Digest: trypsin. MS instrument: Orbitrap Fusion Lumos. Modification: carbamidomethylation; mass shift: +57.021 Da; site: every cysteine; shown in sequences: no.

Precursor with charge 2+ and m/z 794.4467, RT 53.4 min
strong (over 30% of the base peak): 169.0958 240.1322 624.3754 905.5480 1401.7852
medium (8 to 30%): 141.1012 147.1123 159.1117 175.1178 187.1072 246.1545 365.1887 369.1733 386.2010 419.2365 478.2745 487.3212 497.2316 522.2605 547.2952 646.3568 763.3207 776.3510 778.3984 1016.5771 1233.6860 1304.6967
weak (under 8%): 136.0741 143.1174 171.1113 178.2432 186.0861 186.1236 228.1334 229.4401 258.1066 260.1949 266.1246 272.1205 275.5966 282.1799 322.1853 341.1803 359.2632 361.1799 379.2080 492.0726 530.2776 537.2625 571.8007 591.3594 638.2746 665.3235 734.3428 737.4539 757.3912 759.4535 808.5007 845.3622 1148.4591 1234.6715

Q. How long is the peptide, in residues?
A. The peptide has 15 residues.

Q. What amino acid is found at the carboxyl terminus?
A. Lysine, symbol K.

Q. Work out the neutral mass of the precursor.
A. Subtract 1.00728 from the m/z and multiply the result by 2: 1586.879 Da.

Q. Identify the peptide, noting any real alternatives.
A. SVPAAEQPAIHQVIK
Confidence: 99%

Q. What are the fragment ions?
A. y1 = 147.1123, y2 = 260.1949, y3 = 359.2632, y4 = 487.3212, y5 = 624.3754, y6 = 737.4539, y7 = 808.5007, y8 = 905.5480, y11 = 1233.6860, y13 = 1401.7852, b2 = 187.1072, y9-NH3 = 1016.5771, b2-H2O = 169.0958, b6-H2O = 537.2625, b7-H2O = 665.3235, a2 = 159.1117, int. QV = 228.1334, int. PAA = 240.1322, int. EQ = 258.1066, int. HQ = 266.1246, int. AAE = 272.1205, int. PAI = 282.1799, int. AIH = 322.1853, int. HQV = 365.1887, int. PAAE = 369.1733, int. IHQ = 379.2080, int. PAIH = 419.2365, int. IHQV = 478.2745, int. PAAEQ = 497.2316, int. PAIHQ = 547.2952

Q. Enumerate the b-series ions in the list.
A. b2.

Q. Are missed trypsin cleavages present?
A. It has none.